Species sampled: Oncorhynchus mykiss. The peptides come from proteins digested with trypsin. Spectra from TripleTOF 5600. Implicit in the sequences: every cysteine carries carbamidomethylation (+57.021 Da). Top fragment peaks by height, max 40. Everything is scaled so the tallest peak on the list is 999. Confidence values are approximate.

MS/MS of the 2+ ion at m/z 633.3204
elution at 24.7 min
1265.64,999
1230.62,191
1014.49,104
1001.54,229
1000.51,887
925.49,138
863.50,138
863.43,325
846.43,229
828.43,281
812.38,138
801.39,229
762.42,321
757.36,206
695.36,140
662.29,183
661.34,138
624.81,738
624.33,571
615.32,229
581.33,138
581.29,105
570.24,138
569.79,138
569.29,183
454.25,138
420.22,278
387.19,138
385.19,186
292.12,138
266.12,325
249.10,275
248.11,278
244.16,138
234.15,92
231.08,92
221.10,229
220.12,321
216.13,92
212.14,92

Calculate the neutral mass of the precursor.
The neutral mass is 1264.626 Da, from (m/z − 1.00728) × 2.

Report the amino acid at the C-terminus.
K = lysine.

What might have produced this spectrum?
QHHTTGLAWSK
ID confidence: 99%

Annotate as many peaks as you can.
216.13 y2-H2O; 234.15 y2; 248.11 b2-H2O; 249.10 b2-NH3; 266.12 b2; 420.22 y3; 569.29 y10(2+); 624.33 precursor-H2O(2+); 624.81 precursor-NH3(2+); 662.29 b6; 762.42 y7; 846.43 b8; 1000.51 y9; 1014.49 b9-H2O; 1265.64 precursor